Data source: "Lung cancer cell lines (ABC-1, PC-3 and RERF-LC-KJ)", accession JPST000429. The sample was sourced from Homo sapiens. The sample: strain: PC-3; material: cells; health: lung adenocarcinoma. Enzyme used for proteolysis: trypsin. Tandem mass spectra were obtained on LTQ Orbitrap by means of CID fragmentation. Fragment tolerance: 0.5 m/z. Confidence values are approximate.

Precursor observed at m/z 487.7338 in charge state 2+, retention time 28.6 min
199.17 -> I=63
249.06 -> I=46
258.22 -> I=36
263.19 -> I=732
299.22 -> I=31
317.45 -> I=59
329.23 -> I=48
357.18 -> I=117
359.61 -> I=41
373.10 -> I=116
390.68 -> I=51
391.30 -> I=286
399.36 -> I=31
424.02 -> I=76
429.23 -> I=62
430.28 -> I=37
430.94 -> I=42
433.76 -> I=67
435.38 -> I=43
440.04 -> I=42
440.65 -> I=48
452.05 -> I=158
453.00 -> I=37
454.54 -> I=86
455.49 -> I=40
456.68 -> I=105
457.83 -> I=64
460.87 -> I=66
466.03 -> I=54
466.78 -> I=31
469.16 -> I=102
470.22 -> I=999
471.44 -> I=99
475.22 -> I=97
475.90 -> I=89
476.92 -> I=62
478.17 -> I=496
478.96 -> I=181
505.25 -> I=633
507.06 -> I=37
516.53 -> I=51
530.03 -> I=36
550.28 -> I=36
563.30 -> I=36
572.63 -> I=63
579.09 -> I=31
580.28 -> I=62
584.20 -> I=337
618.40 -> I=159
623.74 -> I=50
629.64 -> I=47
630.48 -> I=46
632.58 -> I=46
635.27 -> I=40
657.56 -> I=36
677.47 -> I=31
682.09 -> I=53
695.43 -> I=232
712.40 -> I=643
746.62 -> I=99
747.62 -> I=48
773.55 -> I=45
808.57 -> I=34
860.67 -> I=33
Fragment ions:
- 263.19: y2 +PM(ox)
- 391.30: y3 +Q
- 505.25: y4 +N
- 618.40: y5 +I
- 258.22: b3 +AGE
- 357.18: b4 +V
- 470.22: b5 +I
- 584.20: b6 +N
- 712.40: b7 +Q
- 373.10: y3-H2O
- 695.43: b7-NH3
Best match: AGEVINQPM(ox) - 99%
Modifications: oxidation on M9 | Precursor mass error: -0.9 ppm | Explained intensity: 55% | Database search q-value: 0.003 | Neutral mass: 973.453 Da | Order taken from the database: A1-E3, P8-M9